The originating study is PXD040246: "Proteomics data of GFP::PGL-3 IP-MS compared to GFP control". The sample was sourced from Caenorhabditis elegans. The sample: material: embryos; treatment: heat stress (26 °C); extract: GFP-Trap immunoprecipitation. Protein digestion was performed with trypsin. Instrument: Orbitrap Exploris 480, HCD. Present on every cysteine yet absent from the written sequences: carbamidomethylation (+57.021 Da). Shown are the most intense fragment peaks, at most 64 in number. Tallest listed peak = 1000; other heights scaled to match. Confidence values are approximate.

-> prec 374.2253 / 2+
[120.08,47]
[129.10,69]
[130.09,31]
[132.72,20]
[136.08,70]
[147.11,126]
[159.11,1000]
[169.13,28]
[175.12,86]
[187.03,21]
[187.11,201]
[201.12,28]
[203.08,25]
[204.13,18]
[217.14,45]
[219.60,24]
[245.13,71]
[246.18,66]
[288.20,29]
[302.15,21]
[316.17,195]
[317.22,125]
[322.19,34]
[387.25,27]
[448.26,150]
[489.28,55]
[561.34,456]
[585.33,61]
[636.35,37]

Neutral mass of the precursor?
746.436 Da. Working: subtract the proton mass 1.00728 from the m/z, then multiply by 2.

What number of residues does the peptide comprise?
Residues: 7.

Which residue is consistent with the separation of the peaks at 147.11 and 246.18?
A difference of 99.07 is observed; it matches valine (V), residue mass 99.07.

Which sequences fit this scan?
SVIMAVK
Probability correct: 98%

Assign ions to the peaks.
147.11  y1
246.18  y2
317.22  y3
448.26  y4
561.34  y5
187.11  b2
129.10  y1-H2O
130.09  y1-NH3
159.11  a2
203.08  internal-MA
217.14  internal-IM-CO
245.13  internal-IM
302.15  internal-MAV
316.17  internal-IMA